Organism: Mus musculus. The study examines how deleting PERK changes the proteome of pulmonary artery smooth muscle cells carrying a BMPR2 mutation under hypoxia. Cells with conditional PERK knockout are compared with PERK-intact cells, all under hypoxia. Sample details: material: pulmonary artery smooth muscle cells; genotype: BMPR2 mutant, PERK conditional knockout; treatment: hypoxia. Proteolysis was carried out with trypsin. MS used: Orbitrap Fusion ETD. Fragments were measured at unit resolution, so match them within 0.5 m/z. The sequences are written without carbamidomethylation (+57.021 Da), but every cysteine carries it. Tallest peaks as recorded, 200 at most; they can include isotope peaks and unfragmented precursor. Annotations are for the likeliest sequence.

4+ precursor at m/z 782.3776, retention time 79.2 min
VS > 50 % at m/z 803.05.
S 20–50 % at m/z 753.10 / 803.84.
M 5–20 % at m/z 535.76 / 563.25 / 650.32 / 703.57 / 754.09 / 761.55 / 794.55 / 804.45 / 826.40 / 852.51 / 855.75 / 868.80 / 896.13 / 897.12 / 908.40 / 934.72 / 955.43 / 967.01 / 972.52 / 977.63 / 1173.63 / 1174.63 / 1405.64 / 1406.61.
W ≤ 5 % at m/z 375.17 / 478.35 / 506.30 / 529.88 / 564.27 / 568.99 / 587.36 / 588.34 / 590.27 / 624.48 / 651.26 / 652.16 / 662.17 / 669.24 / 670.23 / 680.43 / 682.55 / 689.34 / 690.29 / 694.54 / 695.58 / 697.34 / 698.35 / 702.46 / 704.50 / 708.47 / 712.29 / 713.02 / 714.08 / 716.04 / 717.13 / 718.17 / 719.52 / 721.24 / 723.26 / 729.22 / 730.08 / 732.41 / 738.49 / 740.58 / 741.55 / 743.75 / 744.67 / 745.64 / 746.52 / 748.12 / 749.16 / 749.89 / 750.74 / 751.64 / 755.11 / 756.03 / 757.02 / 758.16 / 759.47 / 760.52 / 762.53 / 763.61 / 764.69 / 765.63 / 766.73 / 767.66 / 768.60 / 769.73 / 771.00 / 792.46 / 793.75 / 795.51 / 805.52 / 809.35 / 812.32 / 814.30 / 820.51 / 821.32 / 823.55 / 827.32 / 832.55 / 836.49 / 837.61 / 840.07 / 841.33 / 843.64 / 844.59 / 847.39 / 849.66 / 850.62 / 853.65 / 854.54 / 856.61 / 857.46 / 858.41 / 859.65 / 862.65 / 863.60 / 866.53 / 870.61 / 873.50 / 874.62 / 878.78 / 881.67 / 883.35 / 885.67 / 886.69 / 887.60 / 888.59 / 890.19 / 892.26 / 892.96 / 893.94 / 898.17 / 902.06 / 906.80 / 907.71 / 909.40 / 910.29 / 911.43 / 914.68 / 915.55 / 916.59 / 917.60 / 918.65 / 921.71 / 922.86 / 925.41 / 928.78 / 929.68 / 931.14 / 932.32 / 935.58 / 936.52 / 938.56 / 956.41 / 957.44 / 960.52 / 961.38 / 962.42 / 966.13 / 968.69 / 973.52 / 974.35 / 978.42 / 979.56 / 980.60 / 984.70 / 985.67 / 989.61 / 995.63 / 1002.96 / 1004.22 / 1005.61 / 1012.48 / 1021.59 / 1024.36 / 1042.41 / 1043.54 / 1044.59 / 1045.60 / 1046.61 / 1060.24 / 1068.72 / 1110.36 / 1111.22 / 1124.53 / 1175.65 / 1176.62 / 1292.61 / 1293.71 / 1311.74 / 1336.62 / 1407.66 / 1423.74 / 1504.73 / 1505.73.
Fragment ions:
- 506.30: y4
- 563.25: y5
- 650.32: y6
- 908.40: y8
- 803.05: y14++
- 852.51: y15++
- 896.13: y16++
- 972.52: y25+++
- 689.34: b6
- 915.55: b8
- 1044.59: b9
- 1173.63: b10
- 1405.64: b12-H2O
- 753.10: b13-H2O++
- 564.27: y5 iso1
- 651.26: y6 iso1
- 909.40: y8 iso1
- 1045.60: b9 iso1
- 1406.61: b12-H2O iso1
Rank 1: IVLFDTLLEEYSVPNKDNQEESGMEAR, 99%
Mods: none; Matched intensity: 33%; Bond coverage: 12 of 26; Source protein: CAAX prenyl protease 1 homolog (Zmpste24, Q80W54); Protein's organism: Mus musculus; Observed mass: 3125.481 Da; Residues whose order the peaks leave open: I1-V2, L3-T6, P14-Q19, M24-R27